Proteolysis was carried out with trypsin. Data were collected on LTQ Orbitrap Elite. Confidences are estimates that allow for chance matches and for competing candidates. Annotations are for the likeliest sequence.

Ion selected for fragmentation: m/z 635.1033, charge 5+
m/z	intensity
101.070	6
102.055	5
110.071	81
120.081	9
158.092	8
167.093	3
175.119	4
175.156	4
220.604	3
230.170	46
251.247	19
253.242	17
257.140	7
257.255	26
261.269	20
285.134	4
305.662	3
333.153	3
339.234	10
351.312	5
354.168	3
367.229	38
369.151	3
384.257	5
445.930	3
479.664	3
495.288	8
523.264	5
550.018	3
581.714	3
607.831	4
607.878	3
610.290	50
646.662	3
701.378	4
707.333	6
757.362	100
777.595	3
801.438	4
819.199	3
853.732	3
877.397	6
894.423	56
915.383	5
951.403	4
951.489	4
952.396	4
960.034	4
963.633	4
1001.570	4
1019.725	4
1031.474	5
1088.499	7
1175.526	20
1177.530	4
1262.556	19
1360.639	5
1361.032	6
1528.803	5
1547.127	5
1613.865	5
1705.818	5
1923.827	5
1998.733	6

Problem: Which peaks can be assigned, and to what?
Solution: immonium Q at 101.07, immonium E at 102.06, immonium H at 110.07, immonium F at 120.08, y1-NH3 at 158.09, y1 at 175.12, cleaved tag at 230.17, int(HF-CO) at 257.14, int(HF) at 285.13, b3++ at 305.66, a1 at 339.23, b4-NH3++ at 354.17, b1 at 367.23, int(SSGH) at 369.15, b2 at 495.29, y5 at 523.26, y6 at 610.29, int(DNK[TMT6plex]N) at 701.38, b4-NH3 at 707.33, y7 at 757.36, y8-NH3 at 877.40, y8 at 894.42, b6-NH3 at 951.40, y9 at 1031.47, y10 at 1088.50, y11 at 1175.53, y12 at 1262.56

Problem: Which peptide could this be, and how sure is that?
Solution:
#1 [TMT6plex]-HQDNEDGDNK[TMT6plex]NALSSGHHFSGSFGR	almost certain

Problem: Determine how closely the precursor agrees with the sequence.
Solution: theoretical_mz=635.1057; error=-3.7 ppm.